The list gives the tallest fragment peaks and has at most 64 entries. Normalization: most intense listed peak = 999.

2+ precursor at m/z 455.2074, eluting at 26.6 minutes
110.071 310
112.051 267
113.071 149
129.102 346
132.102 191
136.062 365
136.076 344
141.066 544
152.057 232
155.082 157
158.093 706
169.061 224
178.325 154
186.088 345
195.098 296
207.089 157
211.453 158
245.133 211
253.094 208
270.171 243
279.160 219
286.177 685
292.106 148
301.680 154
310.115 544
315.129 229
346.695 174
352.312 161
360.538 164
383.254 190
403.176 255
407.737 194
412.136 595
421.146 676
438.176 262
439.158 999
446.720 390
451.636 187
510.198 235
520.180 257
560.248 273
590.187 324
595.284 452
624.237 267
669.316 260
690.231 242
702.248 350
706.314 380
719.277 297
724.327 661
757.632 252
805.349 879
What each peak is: 132.102 -> y1 +L, 286.177 -> y3 +PG, 595.284 -> y6 +GHD, 724.327 -> y7 +E, 186.088 -> b2 +NA, 315.129 -> b3 +E, 624.237 -> b6 +GHD, 706.314 -> y7-H2O, 169.061 -> b2-NH3, 158.093 -> a2, 310.115 -> GHD internal, 439.158 -> EGHD internal, 110.071 -> imm. H
Interpretation: NAEGHDPGL - near certain, 99%
Formula: C37H56N12O15; Share of listed intensity explained: 35%; Bonds covered: 4 of 8; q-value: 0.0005; Protein match: PWWP domain-containing DNA repair factor 3A (PWWP3A, Q2TAK8); Location: 267-275; Residues whose order the peaks leave open: N1-A2, G4-D6, P7-G8

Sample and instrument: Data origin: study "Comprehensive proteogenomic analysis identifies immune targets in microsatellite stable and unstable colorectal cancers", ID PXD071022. The sample under study is from Homo sapiens. Sample details: material: primary tumor tissue (rectum); clinical group: rectum adenocarcinoma; extract: HLA class I peptides (W6/32 immunoprecipitation). The peptides were not produced by a protease digestion step. MS/MS acquired on Orbitrap Ascend.